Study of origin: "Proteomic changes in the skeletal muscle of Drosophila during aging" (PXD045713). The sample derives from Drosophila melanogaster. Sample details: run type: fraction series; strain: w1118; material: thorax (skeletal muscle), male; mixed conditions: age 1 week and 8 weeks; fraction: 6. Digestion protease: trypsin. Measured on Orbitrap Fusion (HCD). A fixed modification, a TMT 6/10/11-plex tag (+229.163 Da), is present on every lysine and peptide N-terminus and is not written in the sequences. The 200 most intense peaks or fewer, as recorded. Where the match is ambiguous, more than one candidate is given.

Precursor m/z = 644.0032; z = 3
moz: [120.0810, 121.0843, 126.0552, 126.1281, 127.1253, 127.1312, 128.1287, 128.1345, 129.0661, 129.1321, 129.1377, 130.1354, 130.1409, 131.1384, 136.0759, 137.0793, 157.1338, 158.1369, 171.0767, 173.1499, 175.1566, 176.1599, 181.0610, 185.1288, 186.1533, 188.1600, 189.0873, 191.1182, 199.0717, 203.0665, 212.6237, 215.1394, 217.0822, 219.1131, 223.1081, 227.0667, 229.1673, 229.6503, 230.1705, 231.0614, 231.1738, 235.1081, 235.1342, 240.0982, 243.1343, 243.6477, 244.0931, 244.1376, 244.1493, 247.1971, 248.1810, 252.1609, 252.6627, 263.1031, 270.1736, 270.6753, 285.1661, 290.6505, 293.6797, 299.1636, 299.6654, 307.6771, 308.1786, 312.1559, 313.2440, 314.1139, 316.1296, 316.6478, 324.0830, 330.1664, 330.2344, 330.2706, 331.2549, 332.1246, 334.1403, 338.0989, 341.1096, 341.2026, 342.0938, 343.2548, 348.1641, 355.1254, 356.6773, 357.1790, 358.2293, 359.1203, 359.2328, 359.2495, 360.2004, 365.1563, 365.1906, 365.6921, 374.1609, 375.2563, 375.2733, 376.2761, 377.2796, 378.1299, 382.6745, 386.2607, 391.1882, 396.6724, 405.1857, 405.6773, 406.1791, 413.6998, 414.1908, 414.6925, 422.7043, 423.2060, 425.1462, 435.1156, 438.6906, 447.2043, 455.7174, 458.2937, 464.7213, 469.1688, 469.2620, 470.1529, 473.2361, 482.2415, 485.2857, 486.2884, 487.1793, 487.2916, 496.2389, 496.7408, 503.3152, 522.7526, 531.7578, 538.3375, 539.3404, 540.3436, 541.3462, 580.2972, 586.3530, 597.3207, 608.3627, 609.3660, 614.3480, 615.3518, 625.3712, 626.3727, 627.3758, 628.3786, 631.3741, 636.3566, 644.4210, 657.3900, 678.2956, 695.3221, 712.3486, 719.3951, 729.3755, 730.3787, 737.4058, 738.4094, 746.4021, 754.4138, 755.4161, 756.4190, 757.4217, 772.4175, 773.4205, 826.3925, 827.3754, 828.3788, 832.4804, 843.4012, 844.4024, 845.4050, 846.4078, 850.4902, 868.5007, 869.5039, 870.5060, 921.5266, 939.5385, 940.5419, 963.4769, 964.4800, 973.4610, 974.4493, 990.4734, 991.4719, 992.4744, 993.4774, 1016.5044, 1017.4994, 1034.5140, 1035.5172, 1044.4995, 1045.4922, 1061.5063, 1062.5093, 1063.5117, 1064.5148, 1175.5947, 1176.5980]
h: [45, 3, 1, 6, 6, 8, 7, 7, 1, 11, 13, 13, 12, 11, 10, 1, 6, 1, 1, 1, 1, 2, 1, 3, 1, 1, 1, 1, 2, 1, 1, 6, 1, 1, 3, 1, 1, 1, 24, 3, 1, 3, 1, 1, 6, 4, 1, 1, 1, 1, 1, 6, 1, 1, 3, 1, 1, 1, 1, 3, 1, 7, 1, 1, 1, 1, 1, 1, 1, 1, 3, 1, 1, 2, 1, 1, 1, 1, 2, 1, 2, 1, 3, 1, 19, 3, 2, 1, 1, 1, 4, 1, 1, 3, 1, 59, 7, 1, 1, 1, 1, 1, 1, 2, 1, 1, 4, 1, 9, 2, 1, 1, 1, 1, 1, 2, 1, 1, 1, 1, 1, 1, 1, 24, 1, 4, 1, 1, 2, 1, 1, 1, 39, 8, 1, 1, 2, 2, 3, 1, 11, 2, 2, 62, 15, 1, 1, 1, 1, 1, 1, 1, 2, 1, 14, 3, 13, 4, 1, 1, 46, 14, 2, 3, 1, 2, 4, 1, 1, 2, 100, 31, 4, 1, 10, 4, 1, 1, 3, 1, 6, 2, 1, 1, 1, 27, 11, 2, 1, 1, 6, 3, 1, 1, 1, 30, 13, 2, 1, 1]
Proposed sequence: QQQDDFAIESYK
Estimated confidence: high
Monoisotopic mass: 1928.9886 Da; Precursor mass error: -0.4 ppm; Bonds covered: 11 of 11; From protein: Acetyl-CoA acetyltransferase 1, isoform A (Acat1, Q9W3N9); Organism: Drosophila melanogaster; Precursor neutral mass: 1928.988 Da
Annotation: 376.2761 (y1) | 539.3404 (y2) | 270.1736 (y2^2+) | 626.3727 (y3) | 755.4161 (y4) | 868.5007 (y5) | 939.5385 (y6) | 482.2415 (y10^3+) | 358.2293 (b1) | 486.2884 (b2) | 614.3480 (b3) | 729.3755 (b4) | 844.4024 (b5) | 991.4719 (b6) | 1062.5093 (b7) | 1175.5947 (b8) | 359.2495 (y1-17) | 608.3627 (y3-18) | 737.4058 (y4-18) | 850.4902 (y5-18) | 921.5266 (y6-18) | 469.2620 (b2-17) | 597.3207 (b3-17) | 712.3486 (b4-17) | 826.3925 (b5-18) | 827.3754 (b5-17) | 973.4610 (b6-18) | 974.4493 (b6-17) | 1044.4995 (b7-18) | 330.2344 (a1) | 458.2937 (a2) | 586.3530 (a3) | 963.4769 (a6) | 1034.5140 (a7) | 157.1338 (AI-28 internal) | 185.1288 (AI internal) | 189.0873 (ES-28 internal) | 191.1182 (FA-28 internal) | 199.0717 (ES-18 internal) | 203.0665 (DD-28 internal) | 215.1394 (IE-28 internal) | 217.0822 (ES internal) | 219.1131 (FA internal) | 231.0614 (DD internal) | 235.1081 (DF-28 internal) | 243.1343 (IE internal) | 244.0931 (QD internal) | 263.1031 (DF internal) | 312.1559 (IES-18 internal) | 330.1664 (IES internal) | 334.1403 (DFA internal) | 359.1203 (QDD internal) | 378.1299 (DDF internal) | 487.1793 (QQDD internal) | 120.0810 (imm F) | 136.0759 (imm Y) | 230.1705 (whole tag) | 126.1281 (reporter ion) | 127.1253 (reporter ion) | 127.1312 (reporter ion) | 128.1287 (reporter ion) | 128.1345 (reporter ion) | 129.1321 (reporter ion) | 129.1377 (reporter ion) | 130.1354 (reporter ion) | 130.1409 (reporter ion) | 131.1384 (reporter ion) | 121.0843 (imm F M+1) | 137.0793 (imm Y M+1) | 158.1369 (AI-28 internal M+1) | 231.1738 (whole tag M+1) | 244.1376 (IE internal M+1) | 270.6753 (y2^2+ M+1) | 359.2328 (b1 M+1) | 377.2796 (y1 M+1) | 487.2916 (b2 M+1) | 540.3436 (y2 M+1) | 541.3462 (y2 M+2) | 609.3660 (y3-18 M+1) | 615.3518 (b3 M+1) | 627.3758 (y3 M+1) | 628.3786 (y3 M+2) | 730.3787 (b4 M+1) | 738.4094 (y4-18 M+1) | 756.4190 (y4 M+1) | 757.4217 (y4 M+2) | 828.3788 (b5-17 M+1) | 845.4050 (b5 M+1) | 846.4078 (b5 M+2) | 869.5039 (y5 M+1) | 870.5060 (y5 M+2) | 940.5419 (y6 M+1) | 964.4800 (a6 M+1) | 992.4744 (b6 M+1) | 993.4774 (b6 M+2) | 1035.5172 (a7 M+1) | 1063.5117 (b7 M+1) | 1064.5148 (b7 M+2) | 1176.5980 (b8 M+1)